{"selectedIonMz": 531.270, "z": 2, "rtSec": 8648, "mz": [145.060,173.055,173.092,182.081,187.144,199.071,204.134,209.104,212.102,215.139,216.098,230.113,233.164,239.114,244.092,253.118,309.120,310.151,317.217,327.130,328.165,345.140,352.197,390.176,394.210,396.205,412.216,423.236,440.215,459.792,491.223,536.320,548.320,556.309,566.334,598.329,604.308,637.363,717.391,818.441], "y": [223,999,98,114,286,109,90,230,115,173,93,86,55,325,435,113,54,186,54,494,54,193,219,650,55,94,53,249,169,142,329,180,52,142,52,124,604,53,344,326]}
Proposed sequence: DGATILTHAY
Posterior probability: 0.90
PTMs: none | Elemental formula: C47H72N12O16 | Cleavages seen: 8 of 9 | Taxon: Homo sapiens | Precursor neutral mass: 1060.525 Da | Order not fixed by the main ion series: D1-G2
Interpreted peaks: 145.060 -> a2, 173.055 -> b2, 173.092 -> internal AT, 182.081 -> y1, 187.144 -> internal TI-28, 209.104 -> internal HA, 212.102 -> internal GAT-18, 215.139 -> internal TI, 216.098 -> a3, 230.113 -> internal GAT, 239.114 -> internal TH, 244.092 -> b3, 253.118 -> y2, 310.151 -> internal THA, 327.130 -> b4-18, 345.140 -> b4, 352.197 -> internal LTH, 390.176 -> y3, 396.205 -> b8-18^2, 423.236 -> internal LTHA, 440.215 -> b5-18, 491.223 -> y4, 604.308 -> y5, 717.391 -> y6, 818.441 -> y7

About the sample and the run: The sample analysed here came from Homo sapiens. Sample conditions: strain: U2OS; material: whole cell lysate; method: SILAC (light vs heavy arginine), Q Exactive Top10 DDA. Acquired with HCD fragmentation.